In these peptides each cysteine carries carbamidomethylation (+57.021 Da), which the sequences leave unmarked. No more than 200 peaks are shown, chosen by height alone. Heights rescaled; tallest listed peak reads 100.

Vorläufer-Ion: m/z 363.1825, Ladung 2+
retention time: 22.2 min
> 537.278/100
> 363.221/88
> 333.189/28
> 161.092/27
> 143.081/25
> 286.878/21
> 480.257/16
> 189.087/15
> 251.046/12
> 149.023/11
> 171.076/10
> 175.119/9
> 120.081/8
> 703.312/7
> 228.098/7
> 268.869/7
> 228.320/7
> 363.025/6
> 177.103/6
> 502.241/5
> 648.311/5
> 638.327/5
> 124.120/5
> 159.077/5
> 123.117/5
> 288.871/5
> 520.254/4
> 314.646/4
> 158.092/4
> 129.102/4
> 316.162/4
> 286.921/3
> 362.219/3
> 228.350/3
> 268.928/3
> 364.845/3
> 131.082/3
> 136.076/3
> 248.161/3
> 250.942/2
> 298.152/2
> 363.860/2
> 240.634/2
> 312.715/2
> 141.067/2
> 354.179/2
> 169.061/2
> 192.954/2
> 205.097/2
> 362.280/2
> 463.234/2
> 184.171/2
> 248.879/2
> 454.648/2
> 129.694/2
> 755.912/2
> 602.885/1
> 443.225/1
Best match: STGFGTR (99%)
Molecular formula: C30H48N10O11; Theoretical neutral mass: 724.3504 Da; Share of listed intensity explained: 50%; Source protein: Porin (porB_2, A0AAX2J0L4); Location: 81-87; Taxon: Kingella kingae; Order not shown by the fragments: G5-T6
Identified fragments: y1 (175.119) | y3 (333.189) | y4 (480.257) | y4++ (240.634) | y5 (537.278) | y6 (638.327) | b2 (189.087) | y1-NH3 (158.092) | y3-NH3 (316.162) | y4-NH3 (463.234) | y5-NH3 (520.254) | b2-H2O (171.076) | b3-H2O (228.098) | a2 (161.092) | parent-H2O++ (354.179) | int TG-CO (131.082) | int TG-H2O (141.067) | int TG (159.077) | int GF-CO (177.103) | int GF (205.097) | Imm-F (120.081)

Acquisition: Origin (species): Kingella kingae PYKK081. Digestion: trypsin. The mass spectrometer used for acquisition was Orbitrap Exploris 480.